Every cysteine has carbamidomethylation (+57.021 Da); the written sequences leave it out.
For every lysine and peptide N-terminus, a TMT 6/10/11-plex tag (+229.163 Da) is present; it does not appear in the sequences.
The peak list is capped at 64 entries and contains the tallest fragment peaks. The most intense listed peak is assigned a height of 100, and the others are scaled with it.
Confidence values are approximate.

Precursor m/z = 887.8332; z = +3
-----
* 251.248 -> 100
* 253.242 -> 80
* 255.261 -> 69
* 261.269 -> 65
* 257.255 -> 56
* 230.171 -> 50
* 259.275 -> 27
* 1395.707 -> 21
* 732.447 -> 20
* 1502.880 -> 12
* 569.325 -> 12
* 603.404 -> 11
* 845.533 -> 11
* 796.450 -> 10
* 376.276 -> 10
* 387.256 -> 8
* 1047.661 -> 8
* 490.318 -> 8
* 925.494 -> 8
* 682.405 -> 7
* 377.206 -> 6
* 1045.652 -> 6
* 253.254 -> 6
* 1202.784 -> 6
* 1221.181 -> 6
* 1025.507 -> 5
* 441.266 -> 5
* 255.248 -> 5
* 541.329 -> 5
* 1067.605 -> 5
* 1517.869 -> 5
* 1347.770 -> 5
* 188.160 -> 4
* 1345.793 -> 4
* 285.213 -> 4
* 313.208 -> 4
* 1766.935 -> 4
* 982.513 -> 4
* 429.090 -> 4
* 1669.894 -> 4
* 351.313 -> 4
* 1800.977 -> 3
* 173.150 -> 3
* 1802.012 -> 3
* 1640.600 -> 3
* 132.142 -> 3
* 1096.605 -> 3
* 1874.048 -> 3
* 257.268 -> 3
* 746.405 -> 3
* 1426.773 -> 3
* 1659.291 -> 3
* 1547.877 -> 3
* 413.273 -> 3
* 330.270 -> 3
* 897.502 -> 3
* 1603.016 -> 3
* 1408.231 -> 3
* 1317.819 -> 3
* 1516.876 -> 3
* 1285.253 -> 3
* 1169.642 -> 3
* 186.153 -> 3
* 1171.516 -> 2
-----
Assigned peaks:
ion	m/z
y_1	376.276
y_2	490.318
y_3	603.404
y_4	732.447
y_5	845.533
y_6	1202.784
y_7	1317.819
y_9	1502.880
b_1	377.206
b_4	746.405
b_2-CH4SO	441.266
b_3-CH4SO	569.325
b_4-CH4SO	682.405
b_5-CH4SO	796.450
b_6-CH4SO	925.494
b_7-CH4SO	982.513
b_11-CH4SO	1395.707
intact tag	230.171
Ranking:
* M(ox)QQLNEGLGQDKIELNK	probable, 90%
Modifications: oxidation on M1; Monoisotopic mass: 2660.4776 Da; Error: +0.1 ppm; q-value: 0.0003; Protein: Rootletin (MGAL_10B030738, A0A8B6DTX0); Residues: 780-796; Precursor neutral mass: 2660.478 Da; Order taken from the database: Q2-L4, N5-L8, G9-Q10

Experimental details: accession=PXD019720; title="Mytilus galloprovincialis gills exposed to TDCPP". Origin (species): Mytilus galloprovincialis. The digest was prepared with trypsin. For these measurements the instrument was LTQ Orbitrap Elite.